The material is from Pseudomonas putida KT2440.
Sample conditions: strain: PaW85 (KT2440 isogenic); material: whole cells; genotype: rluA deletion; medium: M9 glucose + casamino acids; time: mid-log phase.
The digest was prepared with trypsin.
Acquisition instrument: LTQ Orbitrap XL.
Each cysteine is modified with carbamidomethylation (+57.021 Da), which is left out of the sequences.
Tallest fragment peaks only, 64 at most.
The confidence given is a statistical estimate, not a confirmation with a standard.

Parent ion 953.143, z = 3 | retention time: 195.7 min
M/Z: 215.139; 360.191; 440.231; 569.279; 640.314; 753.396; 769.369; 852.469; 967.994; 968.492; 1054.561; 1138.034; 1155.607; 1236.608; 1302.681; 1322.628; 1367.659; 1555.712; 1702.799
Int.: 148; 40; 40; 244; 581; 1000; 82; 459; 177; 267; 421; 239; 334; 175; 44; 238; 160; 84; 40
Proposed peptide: ITYYLDRPDVMSTFTTTVIAEQHR
Probability correct: 99%
PTMs: none | Elemental formula: C127H197N33O40S | Protein: Aminopeptidase N (pepN, Q88LB8) | Protein positions: 134-157 | Neutral mass: 2856.407 Da | Order not shown by the fragments: I1-T2, Y3-D6, R7-V10, S12-T13, Q22-R24
Marked peaks: 215.14 = b_2 | 360.19 = b_3-H2O | 440.23 = y_3 | 569.28 = y_4 | 640.31 = y_5 | 753.40 = y_6 | 769.37 = b_6 | 852.47 = y_7 | 1054.56 = y_9 | 1155.61 = y_10 | 1236.61 = b_10 | 1302.68 = y_11 | 1367.66 = b_11 | 1702.80 = b_14